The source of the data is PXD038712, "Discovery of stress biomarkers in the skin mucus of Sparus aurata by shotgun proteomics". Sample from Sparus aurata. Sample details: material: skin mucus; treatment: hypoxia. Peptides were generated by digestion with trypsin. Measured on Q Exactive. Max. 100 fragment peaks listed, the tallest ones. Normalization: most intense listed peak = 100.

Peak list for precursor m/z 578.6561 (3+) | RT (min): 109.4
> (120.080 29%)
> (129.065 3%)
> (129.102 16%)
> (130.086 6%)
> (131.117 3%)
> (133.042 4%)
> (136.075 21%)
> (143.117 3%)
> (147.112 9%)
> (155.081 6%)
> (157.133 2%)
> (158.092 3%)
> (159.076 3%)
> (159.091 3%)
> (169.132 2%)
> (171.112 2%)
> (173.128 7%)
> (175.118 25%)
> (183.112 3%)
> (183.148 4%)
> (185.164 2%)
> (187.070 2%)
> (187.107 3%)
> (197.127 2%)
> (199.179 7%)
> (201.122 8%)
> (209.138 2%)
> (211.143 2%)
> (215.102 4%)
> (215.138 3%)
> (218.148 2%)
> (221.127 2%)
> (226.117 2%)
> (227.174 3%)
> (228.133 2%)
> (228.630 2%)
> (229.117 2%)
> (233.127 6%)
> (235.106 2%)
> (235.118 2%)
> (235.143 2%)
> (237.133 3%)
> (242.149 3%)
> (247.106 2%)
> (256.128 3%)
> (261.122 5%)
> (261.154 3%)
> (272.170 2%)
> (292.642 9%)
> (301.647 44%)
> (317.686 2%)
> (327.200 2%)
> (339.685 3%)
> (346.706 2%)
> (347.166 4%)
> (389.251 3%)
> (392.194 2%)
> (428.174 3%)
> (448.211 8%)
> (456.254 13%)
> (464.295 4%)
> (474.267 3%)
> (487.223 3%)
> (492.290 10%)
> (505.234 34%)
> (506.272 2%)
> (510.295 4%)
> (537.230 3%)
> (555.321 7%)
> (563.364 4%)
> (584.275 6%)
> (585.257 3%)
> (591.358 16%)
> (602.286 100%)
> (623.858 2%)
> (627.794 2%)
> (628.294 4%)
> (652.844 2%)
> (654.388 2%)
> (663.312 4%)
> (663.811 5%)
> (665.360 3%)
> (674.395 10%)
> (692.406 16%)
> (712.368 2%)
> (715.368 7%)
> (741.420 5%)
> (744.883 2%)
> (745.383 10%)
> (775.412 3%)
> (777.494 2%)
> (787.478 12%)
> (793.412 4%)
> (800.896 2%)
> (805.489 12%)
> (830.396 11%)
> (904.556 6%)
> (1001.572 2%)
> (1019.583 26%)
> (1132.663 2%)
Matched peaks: 175.118 (y1 +R); 347.166 (y3 +GD); 448.211 (y4 +T); 505.234 (y5 +G); 602.286 (y6 +P); 301.647 (y6²⁺); 715.368 (y7 +L); 830.396 (y8 +D); 227.174 (b2 +LL); 492.290 (b4 +QH); 591.358 (b5 +V); 692.406 (b6 +T); 346.706 (b6²⁺); 805.489 (b7 +I); 904.556 (b8 +V); 1019.583 (b9 +D); 510.295 (b9²⁺); 1132.663 (b10 +L); 158.092 (y1-NH3); 487.223 (y5-H2O); 584.275 (y6-H2O); 585.257 (y6-NH3); 292.642 (y6-H2O²⁺); 745.383 (y14-H2O²⁺); 674.395 (b6-H2O); 787.478 (b7-H2O); 1001.572 (b9-H2O); 199.179 (a2); 464.295 (a4); 563.364 (a5); 777.494 (a7); 155.081 (int(PG)); 159.076 (int(GT)); 173.128 (int(VT-CO)); 183.112 (int(VT-H2O)); 183.148 (int(LP-CO)); 187.107 (int(VD-CO)); 197.127 (int(TI-H2O)); 201.122 (int(VT)); 209.138 (int(HV-CO)); 211.143 (int(LP)); 215.102 (int(VD)); 215.138 (int(TI)); 229.117 (int(DL)); 237.133 (int(HV)); 242.149 (int(LQ)); 256.128 (int(PGT)); 428.174 (int(PGTGD))
Likeliest peptide: LLQHVTIVDLPGTGDR (very likely); or LLQHVTLVDLPGTGDR (long shot)
Modifications: none
Error: -0.4 ppm
Share of listed intensity explained: 67%